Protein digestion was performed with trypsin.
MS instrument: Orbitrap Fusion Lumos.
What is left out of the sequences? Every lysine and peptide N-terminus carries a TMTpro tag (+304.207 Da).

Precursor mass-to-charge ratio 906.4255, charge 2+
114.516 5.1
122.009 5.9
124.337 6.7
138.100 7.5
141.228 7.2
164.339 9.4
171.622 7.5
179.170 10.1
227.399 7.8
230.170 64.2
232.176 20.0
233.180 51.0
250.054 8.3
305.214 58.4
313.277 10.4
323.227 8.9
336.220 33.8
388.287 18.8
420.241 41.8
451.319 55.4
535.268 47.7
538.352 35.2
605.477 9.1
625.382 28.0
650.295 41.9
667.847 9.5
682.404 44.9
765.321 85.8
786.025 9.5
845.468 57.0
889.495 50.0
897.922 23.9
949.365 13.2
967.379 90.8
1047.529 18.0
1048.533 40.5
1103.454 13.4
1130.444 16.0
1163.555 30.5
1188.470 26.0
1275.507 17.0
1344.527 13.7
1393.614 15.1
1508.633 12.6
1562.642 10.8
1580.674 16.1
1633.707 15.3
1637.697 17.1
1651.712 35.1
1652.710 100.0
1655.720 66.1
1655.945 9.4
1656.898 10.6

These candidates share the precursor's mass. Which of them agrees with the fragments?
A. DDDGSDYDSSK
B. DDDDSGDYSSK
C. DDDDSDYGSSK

(C)
Ion types: b and y; matched: 6 for A, 8 for B and 12 for C.

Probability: 99%
Matched peaks:
y1: 451.319
y2: 538.352
y3: 625.382
y4: 682.404
y5: 845.468
y7: 1047.529
b1: 420.241
b2: 535.268
b3: 650.295
b4: 765.321
b6: 967.379
b7: 1130.444
b6-H2O: 949.365
cleaved tag: 305.214